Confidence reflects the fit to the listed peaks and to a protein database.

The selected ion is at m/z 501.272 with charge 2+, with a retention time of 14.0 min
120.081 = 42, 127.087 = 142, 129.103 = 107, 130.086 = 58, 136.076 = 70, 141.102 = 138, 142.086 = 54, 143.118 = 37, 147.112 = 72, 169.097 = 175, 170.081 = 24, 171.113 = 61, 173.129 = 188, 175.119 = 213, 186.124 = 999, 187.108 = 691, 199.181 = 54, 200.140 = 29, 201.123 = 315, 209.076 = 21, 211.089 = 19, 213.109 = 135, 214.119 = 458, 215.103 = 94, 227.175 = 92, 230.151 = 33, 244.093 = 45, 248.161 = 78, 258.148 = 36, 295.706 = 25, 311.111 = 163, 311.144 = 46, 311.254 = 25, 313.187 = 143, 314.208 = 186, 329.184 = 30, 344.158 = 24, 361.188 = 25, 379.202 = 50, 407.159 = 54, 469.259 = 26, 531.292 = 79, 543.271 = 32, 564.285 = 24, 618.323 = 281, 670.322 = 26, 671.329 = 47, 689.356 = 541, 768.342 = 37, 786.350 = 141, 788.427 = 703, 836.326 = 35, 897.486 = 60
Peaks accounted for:
ion	m/z
y(1)	175.119
y(3)	361.188
y(5)	531.292
y(6)	618.323
y(7)	689.356
y(8)	788.427
b(2)	214.119
b(3)	313.187
y(3)-NH3	344.158
a(2)	186.124
int. VA-CO	143.118
int. VA	171.113
int. ASGL	329.184
Best candidate: NVVASGLADR, confident
Formula: C41H72N14O15; Calculated monoisotopic mass: 1000.5302 Da; Explained intensity: 49%; Bond coverage: 6 of 9; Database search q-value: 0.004; Organism: Candidatus Brocadia; Order not fixed by the main ion series: N1-V2, G6-L7, A8-D9

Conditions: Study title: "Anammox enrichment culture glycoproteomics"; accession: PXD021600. Species listed for the study: Candidatus Kuenenia stuttgartensis and Candidatus Brocadia sapporoensis. Conditions of this sample: material: enrichment culture biomass. The protease here was trypsin. How were the spectra acquired? On Q Exactive, using HCD.